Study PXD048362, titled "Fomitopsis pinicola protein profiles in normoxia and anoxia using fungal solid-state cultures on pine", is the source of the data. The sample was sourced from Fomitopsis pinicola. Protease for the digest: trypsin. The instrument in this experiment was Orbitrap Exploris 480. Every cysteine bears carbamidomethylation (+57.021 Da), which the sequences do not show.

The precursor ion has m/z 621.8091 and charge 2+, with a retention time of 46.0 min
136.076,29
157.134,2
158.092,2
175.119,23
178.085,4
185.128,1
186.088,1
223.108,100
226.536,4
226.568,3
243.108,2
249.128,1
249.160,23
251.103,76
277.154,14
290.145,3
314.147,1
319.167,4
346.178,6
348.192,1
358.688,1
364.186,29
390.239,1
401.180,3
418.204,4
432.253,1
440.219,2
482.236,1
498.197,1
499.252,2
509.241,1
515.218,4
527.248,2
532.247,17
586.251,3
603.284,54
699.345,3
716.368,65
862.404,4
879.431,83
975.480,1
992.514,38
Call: SYLYLANQDR
How sure: high
Alternative assignments: none found
Theoretical neutral mass: 1241.6041 Da
Explained intensity: 97%
Annotated peaks:
* 175.12 = y1
* 290.15 = y2
* 418.20 = y3
* 532.25 = y4
* 603.28 = y5
* 716.37 = y6
* 358.69 = y6(2+)
* 879.43 = y7
* 440.22 = y7(2+)
* 992.51 = y8
* 251.10 = b2
* 364.19 = b3
* 527.25 = b4
* 158.09 = y1-NH3
* 401.18 = y3-NH3
* 515.22 = y4-NH3
* 586.25 = y5-NH3
* 699.35 = y6-NH3
* 862.40 = y7-NH3
* 975.48 = y8-NH3
* 346.18 = b3-H2O
* 509.24 = b4-H2O
* 223.11 = a2
* 499.25 = a4
* 157.13 = internal LA-CO
* 185.13 = internal LA
* 186.09 = internal AN
* 243.11 = internal NQ
* 249.16 = internal YL-CO
* 277.15 = internal YL
* 314.15 = internal ANQ
* 348.19 = internal YLA
* 390.24 = internal LYL
* 136.08 = Y immonium